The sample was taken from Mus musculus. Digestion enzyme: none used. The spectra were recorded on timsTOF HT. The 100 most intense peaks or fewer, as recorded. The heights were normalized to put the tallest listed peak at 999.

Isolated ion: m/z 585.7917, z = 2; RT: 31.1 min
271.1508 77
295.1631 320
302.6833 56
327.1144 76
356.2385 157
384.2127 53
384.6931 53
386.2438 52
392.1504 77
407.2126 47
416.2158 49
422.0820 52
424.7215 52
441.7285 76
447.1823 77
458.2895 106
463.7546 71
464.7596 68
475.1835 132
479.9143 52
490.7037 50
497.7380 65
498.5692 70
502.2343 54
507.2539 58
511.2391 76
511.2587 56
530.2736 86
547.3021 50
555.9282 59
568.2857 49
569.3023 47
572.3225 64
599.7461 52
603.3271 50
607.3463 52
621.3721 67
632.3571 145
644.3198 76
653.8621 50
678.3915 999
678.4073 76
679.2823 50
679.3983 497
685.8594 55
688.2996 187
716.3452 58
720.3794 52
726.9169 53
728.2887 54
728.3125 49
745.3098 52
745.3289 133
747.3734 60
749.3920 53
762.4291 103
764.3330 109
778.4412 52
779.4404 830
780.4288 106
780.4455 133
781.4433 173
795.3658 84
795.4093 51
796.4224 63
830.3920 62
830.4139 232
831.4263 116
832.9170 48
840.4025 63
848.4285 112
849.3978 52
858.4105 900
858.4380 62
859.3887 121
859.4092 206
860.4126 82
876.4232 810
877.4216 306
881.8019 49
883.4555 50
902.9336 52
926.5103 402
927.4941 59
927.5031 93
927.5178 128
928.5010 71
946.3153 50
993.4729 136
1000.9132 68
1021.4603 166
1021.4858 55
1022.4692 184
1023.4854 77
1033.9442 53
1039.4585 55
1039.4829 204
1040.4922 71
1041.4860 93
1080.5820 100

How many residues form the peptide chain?
Residue count: 10.

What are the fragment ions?
295.1631  y2 +YL
621.3721  y5 +RGL
678.3915  y6 +G
779.4404  y7 +T
926.5103  y8 +F
463.7546  y8++
392.1504  b3 +EDF
876.4232  b8
1039.4829  b9 +Y
475.1835  b4-H2O
688.2996  b6-H2O
745.3289  b7-H2O
858.4105  b8-H2O
859.3887  b8-NH3
1021.4858  b9-H2O
1022.4692  b9-NH3
511.2391  b9-H2O++
848.4285  a8
271.1508  GRG internal
679.3983  y6 isotope
780.4455  y7 isotope
859.4092  b8-H2O isotope
860.4126  b8-H2O 2nd isotope
877.4216  b8 isotope
927.5178  y8 isotope
1040.4922  b9 isotope

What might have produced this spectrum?
EDFTGRGLYL, probability 0.99

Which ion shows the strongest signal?
The annotation at m/z 678.3915 is y6, which stands for the last 6 residues (GRGLYL), charge 1+.

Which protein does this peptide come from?
Guanylate cyclase soluble subunit alpha-1 (Gucy1a1, Q9ERL9), residues 391 to 400.

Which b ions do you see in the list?
b3, b8 and b9.

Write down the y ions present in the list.
y2, y5, y6, y7 and y8.